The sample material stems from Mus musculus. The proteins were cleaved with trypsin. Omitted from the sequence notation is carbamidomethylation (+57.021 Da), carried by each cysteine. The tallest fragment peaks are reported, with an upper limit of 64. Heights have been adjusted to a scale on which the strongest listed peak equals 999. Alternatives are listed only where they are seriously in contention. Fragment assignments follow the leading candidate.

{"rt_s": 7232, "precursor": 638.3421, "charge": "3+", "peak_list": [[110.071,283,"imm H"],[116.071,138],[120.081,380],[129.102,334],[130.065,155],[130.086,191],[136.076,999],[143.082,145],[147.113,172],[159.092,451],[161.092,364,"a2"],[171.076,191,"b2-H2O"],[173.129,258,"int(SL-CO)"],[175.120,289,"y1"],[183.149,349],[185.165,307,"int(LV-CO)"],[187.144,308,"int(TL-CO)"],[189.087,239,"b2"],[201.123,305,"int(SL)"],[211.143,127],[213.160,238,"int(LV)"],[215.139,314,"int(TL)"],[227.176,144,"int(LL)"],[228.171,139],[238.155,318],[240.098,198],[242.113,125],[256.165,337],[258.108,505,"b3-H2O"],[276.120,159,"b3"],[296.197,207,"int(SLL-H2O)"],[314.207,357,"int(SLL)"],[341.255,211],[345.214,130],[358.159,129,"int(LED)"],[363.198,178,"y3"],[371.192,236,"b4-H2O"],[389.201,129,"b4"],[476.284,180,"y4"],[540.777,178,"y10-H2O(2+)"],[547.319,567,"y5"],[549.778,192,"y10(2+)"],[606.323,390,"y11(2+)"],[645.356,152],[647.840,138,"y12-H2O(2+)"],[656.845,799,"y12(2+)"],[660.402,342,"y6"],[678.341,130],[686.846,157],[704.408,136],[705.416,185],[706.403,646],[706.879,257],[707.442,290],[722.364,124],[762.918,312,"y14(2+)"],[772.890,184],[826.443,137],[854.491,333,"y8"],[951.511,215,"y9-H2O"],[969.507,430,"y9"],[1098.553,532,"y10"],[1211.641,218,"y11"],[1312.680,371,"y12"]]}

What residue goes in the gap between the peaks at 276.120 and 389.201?
For a gap of 113.081, the match is leucine or isoleucine (L/I), with residue mass 113.084.

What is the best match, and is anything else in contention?
TSSLLVTLEDGHIALSTR [strong, 90%]

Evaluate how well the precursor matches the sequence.
The theoretical m/z is 638.3495, which gives an error of -11.5 ppm.

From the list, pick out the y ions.
y1, y3, y4, y5, y6, y8, y9, y10, y11, y12 and y14.

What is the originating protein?
Laminin subunit alpha-3 (Lama3, Q61789), residues 2809 to 2826.